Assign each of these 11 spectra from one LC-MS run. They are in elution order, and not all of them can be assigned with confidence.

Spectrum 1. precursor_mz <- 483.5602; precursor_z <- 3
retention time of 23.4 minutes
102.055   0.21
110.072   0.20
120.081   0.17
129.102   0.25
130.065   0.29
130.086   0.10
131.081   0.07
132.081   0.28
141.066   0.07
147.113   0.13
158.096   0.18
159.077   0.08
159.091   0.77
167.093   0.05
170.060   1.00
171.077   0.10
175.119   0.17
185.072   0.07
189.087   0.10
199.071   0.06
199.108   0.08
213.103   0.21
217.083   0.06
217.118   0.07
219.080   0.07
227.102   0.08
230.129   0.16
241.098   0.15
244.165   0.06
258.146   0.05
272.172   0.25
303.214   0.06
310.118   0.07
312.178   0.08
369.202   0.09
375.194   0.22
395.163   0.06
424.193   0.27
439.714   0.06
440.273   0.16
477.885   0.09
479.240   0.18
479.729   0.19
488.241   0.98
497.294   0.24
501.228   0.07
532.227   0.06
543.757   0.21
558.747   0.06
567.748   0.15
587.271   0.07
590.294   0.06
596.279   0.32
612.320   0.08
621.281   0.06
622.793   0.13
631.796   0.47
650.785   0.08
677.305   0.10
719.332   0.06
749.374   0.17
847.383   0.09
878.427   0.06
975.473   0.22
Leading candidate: WASEPEHDH(cam)RK
Conf.: fair
Competing matches: WASEPEHD(cam)HRK, speculative
The fragments leave the site open.
Assignments (top candidate):
y1 147.113
y2 303.214
y3 497.294
y4 612.320
y5 749.374
y5^2 375.194
y6 878.427
y6^2 439.714
y7 975.473
y7^2 488.241
y9^2 596.279
y10^2 631.796
y1-18 129.102
y1-17 130.086
y7-18^2 479.240
y7-17^2 479.729
y8-18^2 543.757
y9-18^2 587.271
y10-18^2 622.793
a2 230.129
p-17^3 477.885
internal AS-28 131.081
internal AS-18 141.066
internal AS 159.077
internal SE-28 189.087
internal SE-18 199.071
internal EP-28 199.108
internal SE 217.083
internal EP 227.102
Imm-E 102.055
Imm-H 110.072
Imm-W 159.091

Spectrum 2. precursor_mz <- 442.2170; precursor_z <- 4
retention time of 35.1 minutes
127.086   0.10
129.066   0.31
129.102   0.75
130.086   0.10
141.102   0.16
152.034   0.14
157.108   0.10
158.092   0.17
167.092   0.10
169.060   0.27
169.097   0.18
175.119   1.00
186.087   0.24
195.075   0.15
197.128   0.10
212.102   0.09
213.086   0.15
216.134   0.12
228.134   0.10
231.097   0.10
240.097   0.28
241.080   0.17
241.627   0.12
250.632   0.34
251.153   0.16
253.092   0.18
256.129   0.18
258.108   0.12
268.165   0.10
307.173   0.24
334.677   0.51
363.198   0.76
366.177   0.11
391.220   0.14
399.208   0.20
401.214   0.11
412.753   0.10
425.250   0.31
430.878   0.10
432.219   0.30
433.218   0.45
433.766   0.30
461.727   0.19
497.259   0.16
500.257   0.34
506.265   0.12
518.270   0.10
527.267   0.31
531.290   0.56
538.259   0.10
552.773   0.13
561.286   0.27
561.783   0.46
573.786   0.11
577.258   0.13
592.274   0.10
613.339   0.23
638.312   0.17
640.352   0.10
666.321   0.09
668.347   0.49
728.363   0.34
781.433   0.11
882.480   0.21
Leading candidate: SKEEQELH(cam)DIHSTR
Conf.: tentative
Competing matches: (cam)-SKEEQELHDIHSTR, speculative
The fragments leave the site open.
Assignments (top candidate):
y1 175.119
y3 363.198
y4 500.257
y4^2 250.632
y5 613.339
y5^2 307.173
y6 728.363
y7^2 461.727
y8^2 518.270
b2 216.134
b9^2 577.258
y1-18 157.108
y1-17 158.092
y4-18^2 241.627
y9-18^2 573.786
y10-17^2 638.312
internal DIH 366.177

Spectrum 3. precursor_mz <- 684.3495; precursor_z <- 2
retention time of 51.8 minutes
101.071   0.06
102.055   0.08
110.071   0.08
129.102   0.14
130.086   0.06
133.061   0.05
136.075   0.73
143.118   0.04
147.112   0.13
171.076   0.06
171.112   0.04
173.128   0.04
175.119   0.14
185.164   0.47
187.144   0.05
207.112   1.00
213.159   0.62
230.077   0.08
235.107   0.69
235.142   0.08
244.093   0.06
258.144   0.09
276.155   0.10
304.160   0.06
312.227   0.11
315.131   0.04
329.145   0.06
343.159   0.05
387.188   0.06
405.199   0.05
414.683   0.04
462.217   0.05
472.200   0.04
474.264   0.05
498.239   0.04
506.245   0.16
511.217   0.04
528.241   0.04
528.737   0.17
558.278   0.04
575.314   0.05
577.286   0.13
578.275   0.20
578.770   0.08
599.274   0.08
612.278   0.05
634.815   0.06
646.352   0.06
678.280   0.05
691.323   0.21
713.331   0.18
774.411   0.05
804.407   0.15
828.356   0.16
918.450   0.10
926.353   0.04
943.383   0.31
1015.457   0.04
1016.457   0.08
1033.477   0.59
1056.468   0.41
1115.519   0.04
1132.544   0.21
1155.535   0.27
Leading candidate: VLVLDDTNH(cam)ER
Conf.: fair
Assignments:
y1 175.119
y2 304.160
y3 498.239
y4 612.278
y5 713.331
y6 828.356
y6^2 414.683
y7 943.383
y7^2 472.200
y8 1056.468
y8^2 528.737
y9 1155.535
y9^2 578.275
y10^2 634.815
b2 213.159
b3 312.227
y7-17 926.353
a2 185.164
Imm-E 102.055
Imm-H 110.071

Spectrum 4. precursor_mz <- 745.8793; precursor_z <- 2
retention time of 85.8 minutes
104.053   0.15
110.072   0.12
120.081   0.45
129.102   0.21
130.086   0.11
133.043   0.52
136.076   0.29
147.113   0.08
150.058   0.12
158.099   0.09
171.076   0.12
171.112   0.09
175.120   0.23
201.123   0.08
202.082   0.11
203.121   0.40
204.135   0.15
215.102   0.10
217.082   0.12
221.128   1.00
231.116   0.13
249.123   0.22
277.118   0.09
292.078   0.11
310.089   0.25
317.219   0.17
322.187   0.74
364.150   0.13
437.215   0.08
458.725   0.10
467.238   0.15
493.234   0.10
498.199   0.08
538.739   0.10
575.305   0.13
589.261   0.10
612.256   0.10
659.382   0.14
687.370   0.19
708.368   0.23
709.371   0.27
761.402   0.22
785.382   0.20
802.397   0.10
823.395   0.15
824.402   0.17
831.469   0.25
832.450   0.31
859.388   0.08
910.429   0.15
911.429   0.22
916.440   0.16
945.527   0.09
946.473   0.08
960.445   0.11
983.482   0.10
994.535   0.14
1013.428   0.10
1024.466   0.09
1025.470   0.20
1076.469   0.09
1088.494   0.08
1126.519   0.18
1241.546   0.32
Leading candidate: MVNSNLASVEE(cam)LK
Conf.: speculative
Competing matches: MVNSNLASVE(cam)ELK, speculative
The fragments leave the site open.
Assignments (top candidate):
y1 147.113
y4 575.305
y6 761.402
y7 832.450
y8 945.527
b2 231.116
b9 916.440
y1-18 129.102
y1-17 130.086
a2 203.121
Imm-M 104.053

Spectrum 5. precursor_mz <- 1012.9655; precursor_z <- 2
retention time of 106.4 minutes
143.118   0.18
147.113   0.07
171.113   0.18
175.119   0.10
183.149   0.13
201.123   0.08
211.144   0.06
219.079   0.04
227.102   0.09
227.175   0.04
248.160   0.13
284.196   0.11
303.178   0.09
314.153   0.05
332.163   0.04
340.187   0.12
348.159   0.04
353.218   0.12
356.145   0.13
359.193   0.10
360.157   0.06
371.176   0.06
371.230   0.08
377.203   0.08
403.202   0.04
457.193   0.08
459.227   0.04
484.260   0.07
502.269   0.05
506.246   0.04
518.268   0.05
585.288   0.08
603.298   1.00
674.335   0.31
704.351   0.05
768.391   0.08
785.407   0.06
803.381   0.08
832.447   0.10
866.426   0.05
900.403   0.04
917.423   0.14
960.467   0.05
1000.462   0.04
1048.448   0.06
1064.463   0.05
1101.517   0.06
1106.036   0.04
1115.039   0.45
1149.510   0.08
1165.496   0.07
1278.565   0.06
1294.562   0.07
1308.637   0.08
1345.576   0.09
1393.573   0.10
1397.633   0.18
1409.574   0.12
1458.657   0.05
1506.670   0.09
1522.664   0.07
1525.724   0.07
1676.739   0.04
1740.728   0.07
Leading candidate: AVISMLN(deam)ETM(ox)NEAPEETK selected as M+1
Conf.: good
Assignments:
y1 147.113
y2 248.160
y3 377.203
y4 506.246
y5 603.298
y6 674.335
y7 803.381
y8 917.423
y9 1064.463
y10 1165.496
y11 1294.562
y12 1409.574
y13 1522.664
y15 1740.728
b2 171.113
b3 284.196
b4 371.230
b5 502.269
b9 960.467
y3-18 359.193
y5-18 585.288
y8-17 900.403
y9-64 1000.462
y12-64 1345.576
y13-64 1458.657
y15-64 1676.739
b4-18 353.218
b5-18 484.260
a2 143.118
internal IS 201.123
internal SM 219.079
internal PE 227.102
internal ISM-18 314.153
internal ISM 332.163
internal PEE 356.145
internal MLN(deam) 360.157
internal PEET 457.193

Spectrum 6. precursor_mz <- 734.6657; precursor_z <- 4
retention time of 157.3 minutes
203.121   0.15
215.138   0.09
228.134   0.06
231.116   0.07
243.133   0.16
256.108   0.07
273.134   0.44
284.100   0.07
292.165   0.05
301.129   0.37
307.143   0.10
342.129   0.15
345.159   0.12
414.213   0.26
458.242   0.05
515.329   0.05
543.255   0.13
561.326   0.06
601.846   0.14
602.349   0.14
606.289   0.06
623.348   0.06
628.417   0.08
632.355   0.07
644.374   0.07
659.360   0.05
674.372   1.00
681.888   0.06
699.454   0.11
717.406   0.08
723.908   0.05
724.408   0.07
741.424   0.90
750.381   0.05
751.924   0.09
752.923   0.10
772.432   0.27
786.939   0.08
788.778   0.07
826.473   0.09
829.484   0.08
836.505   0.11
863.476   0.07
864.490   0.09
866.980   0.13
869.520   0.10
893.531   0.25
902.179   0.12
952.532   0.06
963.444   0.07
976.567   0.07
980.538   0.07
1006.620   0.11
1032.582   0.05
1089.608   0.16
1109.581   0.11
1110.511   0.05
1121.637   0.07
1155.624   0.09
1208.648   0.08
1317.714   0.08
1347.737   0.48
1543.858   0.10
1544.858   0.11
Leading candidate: VMNILHRIASQVAALDLGYKPGVEAIR selected as M+1
Conf.: firm
Assignments:
y6 644.374
y7 741.424
y8 869.520
y9 1032.582
y10 1089.608
y11^2 601.846
y12 1317.714
y12^2 659.360
y15^2 786.939
y22^3 788.778
y23^3 826.473
y25^3 902.179
b2 231.116
b3 345.159
b4 458.242
b7 864.490
b11^2 632.355
b12^2 681.888
b13^2 717.406
b14^2 752.923
b16^2 866.980
b11-18^2 623.348
a2 203.121
y11^2+i 602.349

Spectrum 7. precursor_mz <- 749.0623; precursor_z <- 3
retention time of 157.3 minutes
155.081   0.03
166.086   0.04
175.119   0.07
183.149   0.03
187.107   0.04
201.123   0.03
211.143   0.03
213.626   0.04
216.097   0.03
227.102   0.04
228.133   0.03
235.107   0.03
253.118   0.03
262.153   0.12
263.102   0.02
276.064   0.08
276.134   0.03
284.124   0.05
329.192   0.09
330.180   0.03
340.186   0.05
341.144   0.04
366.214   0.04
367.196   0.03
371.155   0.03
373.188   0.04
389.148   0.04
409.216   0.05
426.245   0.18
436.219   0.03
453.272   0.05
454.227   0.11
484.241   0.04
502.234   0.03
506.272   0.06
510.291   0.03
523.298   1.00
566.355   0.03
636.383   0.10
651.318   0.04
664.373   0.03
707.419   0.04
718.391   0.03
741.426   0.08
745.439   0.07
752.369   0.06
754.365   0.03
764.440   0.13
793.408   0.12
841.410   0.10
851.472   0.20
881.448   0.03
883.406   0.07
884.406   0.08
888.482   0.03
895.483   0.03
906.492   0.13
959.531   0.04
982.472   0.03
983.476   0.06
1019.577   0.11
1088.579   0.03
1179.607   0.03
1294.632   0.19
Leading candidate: IGPGEPLELLC(cam)N(deam)VSGALPPPGR selected as M+1
Conf.: fair
Competing matches: IGPGEPLELLC(cam)NVSGALPPPGR selected as M+2, speculative
The 1 Da shift has two readings: isotope or deamidation.
Assignments (top candidate):
y1 175.119
y3 329.192
y4 426.245
y4^2 213.626
y5 523.298
y5^2 262.153
y6 636.383
y7 707.419
y8 764.440
y9 851.472
b5 454.227
b8 793.408
b9 906.492
b10 1019.577
b11 1179.607
b12 1294.632
y4-17 409.216
y5-17 506.272
b5-18 436.219
b9-18 888.482
internal GP 155.081
internal PL-28 183.149
internal VS 187.107
internal PL 211.143
internal SGA 216.097
internal EP 227.102
internal C(cam)N(deam) 276.064
internal PGE 284.124
internal EPL 340.186
internal GPGE 341.144
internal LC(cam)N(deam) 389.148
internal PLEL 453.272
internal LLC(cam)N(deam) 502.234
internal PLELL 566.355

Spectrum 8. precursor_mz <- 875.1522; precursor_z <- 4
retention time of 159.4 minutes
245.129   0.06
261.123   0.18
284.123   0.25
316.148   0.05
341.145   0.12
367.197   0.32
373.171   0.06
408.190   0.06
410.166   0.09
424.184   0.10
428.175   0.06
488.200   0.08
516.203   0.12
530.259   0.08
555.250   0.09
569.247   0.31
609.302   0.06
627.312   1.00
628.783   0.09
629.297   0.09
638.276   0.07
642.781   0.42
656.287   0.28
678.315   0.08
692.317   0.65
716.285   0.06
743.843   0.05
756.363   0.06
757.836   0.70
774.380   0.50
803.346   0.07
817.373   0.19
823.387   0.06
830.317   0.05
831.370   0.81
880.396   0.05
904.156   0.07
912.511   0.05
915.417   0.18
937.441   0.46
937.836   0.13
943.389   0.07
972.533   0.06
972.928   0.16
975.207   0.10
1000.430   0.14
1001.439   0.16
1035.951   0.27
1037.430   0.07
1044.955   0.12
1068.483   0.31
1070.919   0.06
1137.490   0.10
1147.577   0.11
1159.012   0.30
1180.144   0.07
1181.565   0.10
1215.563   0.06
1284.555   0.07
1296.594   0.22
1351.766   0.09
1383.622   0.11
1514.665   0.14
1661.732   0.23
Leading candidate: RDEDAENLGHFVMFPAN(deam)GSIDLMYFPYYGK
Conf.: firm
Assignments:
y3 367.197
y4 530.259
y5 627.312
y6 774.380
y7 937.441
y8 1068.483
y9 1181.565
y10 1296.594
b4 516.203
b6 716.285
b7 830.317
b9 1000.430
b10 1137.490
b10^2 569.247
b11 1284.555
b11^2 642.781
b12 1383.622
b12^2 692.317
b13 1514.665
b13^2 757.836
b14 1661.732
b14^2 831.370
b16^2 915.417
b17^2 972.928
b18^2 1001.439
b19^2 1044.955
b21^2 1159.012
b19-18^2 1035.951
internal FP 245.129
internal PY 261.123
internal PAN(deam) 284.123
internal SID 316.148
internal PAN(deam)G 341.145
internal N(deam)GSI 373.171
internal YFP 408.190
internal PYY 424.184
internal PAN(deam)GS 428.175

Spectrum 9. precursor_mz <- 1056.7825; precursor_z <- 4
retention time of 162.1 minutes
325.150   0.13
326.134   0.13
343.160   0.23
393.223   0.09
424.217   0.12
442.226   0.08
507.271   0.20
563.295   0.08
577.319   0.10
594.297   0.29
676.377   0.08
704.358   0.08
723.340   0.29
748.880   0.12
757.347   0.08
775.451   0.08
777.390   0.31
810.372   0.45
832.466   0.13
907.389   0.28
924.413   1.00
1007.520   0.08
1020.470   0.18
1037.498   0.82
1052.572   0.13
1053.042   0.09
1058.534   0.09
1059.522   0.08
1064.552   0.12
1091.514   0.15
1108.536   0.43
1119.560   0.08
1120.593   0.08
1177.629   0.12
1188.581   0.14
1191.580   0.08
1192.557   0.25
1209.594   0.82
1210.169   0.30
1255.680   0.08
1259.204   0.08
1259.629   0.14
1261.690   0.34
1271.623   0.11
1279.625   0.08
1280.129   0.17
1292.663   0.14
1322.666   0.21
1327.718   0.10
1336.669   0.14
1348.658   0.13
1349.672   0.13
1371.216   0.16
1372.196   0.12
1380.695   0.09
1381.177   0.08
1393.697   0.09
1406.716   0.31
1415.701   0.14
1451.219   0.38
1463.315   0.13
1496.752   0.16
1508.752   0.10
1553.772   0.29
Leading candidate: not identified

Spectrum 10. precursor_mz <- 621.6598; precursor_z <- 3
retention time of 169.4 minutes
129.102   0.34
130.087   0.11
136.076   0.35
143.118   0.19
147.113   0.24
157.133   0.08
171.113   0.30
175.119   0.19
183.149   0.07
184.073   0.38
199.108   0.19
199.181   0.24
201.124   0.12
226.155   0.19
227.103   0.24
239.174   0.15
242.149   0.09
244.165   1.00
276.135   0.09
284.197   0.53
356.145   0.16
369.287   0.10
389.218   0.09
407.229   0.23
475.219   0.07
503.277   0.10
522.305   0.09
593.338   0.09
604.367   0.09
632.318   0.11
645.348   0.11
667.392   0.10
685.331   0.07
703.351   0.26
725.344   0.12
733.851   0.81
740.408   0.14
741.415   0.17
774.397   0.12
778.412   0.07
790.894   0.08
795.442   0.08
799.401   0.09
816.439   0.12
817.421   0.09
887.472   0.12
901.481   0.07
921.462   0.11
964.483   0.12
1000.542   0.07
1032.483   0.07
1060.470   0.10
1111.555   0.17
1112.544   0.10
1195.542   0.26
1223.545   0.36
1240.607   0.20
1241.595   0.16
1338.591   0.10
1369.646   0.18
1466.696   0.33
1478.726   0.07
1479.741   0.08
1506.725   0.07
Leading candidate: LGLIPEEFFQFLYPK with a sodium ion in place of a proton (+21.982 Da); the site is not settled
Conf.: good
Assignments:
y1 147.113
y2 244.165
y3 407.229
y6 795.442
y9 1240.607
y10 1369.646
y10^2 685.331
y11 1466.696
y11^2 733.851
b2 171.113
b3 284.197
b7 774.397
b8 921.462
y1-18 129.102
y1-17 130.087
y2-18 226.155
y3-18 389.218
y6-17 778.412
y11-17^2 725.344
a2 143.118
internal PE-28 199.108
internal PE 227.103
internal FQ 276.135
Imm-Y 136.076

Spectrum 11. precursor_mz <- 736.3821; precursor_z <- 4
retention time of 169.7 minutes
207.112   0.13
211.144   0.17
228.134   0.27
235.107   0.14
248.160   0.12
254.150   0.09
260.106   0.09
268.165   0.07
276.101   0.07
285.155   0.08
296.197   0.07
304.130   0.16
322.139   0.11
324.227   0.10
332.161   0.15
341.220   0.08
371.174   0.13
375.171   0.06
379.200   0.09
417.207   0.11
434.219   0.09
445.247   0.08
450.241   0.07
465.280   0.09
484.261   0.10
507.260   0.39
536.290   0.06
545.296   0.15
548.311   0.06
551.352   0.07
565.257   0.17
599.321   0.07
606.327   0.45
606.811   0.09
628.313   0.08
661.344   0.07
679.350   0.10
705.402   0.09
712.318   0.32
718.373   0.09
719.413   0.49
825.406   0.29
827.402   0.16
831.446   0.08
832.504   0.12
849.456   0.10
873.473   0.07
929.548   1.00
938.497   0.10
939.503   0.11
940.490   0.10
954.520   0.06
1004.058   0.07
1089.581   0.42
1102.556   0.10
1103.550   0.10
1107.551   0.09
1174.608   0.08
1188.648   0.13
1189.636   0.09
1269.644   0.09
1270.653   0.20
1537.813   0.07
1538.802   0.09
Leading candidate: YASILMGISNGVGTLSGMVC(cam)PIIVGAMTK selected as M+2
Conf.: good
Competing matches: YASILMGISN(deam)GVGTLSGMVC(cam)PIIVGAMTK selected as M+1, speculative
The 1 Da shift has two readings: isotope or deamidation.
Assignments (top candidate):
y2 248.160
y3 379.200
y4 450.241
y5 507.260
y6 606.327
y7 719.413
y8 832.504
y9 929.548
y9^2 465.280
y10 1089.581
y10^2 545.296
y11 1188.648
b2 235.107
b3 322.139
b5 548.311
b6 679.350
b8 849.456
b11 1107.551
y10-18^2 536.290
b3-18 304.130
b4-18 417.207
b6-18 661.344
b8-18 831.446
a2 207.112
internal PI 211.144
internal VGA 228.134
internal VC(cam) 260.106
internal SGM 276.101
internal PII 324.227
internal IVGA 341.220
internal C(cam)PI 371.174
internal SGMV 375.171
internal SILM 445.247
internal C(cam)PII 484.261
internal PIIVGA 551.352

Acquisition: The origin of the sample is Mus musculus. Experimental condition: genotype: wild type. Peptides were produced with trypsin as the protease. Instrument: Q Exactive Plus (fragmentation by HCD).